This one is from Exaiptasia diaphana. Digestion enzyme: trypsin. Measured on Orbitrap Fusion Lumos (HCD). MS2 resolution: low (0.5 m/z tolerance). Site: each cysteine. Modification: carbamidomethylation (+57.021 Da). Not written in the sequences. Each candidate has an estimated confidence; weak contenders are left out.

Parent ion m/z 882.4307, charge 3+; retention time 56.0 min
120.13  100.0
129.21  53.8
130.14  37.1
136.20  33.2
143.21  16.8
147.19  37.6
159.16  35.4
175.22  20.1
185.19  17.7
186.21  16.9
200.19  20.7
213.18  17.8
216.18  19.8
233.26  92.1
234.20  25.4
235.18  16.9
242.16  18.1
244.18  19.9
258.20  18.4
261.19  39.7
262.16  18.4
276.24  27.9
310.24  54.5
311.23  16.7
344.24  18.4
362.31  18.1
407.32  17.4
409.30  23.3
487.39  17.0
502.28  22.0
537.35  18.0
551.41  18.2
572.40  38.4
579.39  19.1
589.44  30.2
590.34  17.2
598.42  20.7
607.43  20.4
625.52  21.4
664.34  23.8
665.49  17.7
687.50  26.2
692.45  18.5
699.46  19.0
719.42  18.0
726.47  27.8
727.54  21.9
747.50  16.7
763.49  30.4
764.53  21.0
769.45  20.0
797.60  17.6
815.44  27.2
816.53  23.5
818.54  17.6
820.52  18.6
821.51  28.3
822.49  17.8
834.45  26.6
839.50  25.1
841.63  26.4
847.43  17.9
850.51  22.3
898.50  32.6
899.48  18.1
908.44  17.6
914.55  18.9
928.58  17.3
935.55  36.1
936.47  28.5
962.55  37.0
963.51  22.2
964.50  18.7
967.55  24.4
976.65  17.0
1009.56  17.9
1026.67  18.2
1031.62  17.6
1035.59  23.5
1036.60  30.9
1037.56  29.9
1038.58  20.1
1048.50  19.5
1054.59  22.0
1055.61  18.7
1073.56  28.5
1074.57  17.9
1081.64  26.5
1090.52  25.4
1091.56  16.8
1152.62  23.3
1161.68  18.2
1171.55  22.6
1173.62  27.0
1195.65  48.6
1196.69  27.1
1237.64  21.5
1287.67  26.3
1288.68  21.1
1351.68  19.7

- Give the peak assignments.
  y1+ +K = 147.19, y2+ +Y = 310.24, y3+ +V = 409.30, y4+ +Y = 572.40, y5+ +D = 687.50, y6+ +Q = 815.44, y7+ +M(ox) = 962.55, y8+ +Q = 1090.52, y9+ +F = 1237.64, y10+ +N = 1351.68, b2+ +FL = 261.19, b3+ +T = 362.31, b6+ +AGV = 589.44, b7+ +H = 726.47, b8+ +L = 839.50, b10+ +GA = 967.55, b11+ +N = 1081.64, b12+ +N = 1195.65, b12++ = 598.42, y1-H2O+ = 129.21, y8-NH3+ = 1073.56, b8-H2O+ = 821.51, a2+ = 233.26, b3-H2O+ or y5++ = 344.24, F immonium = 120.13, Y immonium = 136.20, b8-H2O+ M+1 = 822.49, y7+ M+1 = 963.51, y8-NH3+ M+1 = 1074.57, y8+ M+1 = 1091.56, b12+ M+1 = 1196.69

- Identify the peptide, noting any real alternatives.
  FLTAGVHLGANNVNFQM(ox)QDYVYK (0.99)

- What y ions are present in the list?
  y1, y2, y3, y4, y5, y6, y7, y8, y9 and y10.

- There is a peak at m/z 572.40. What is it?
  Assignment for m/z 572.40: y4+, i.e. the last 4 residues (YVYK), charge 1+.

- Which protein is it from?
  Small ribosomal subunit protein uS2 (A0A913XE13), residues 18 to 40.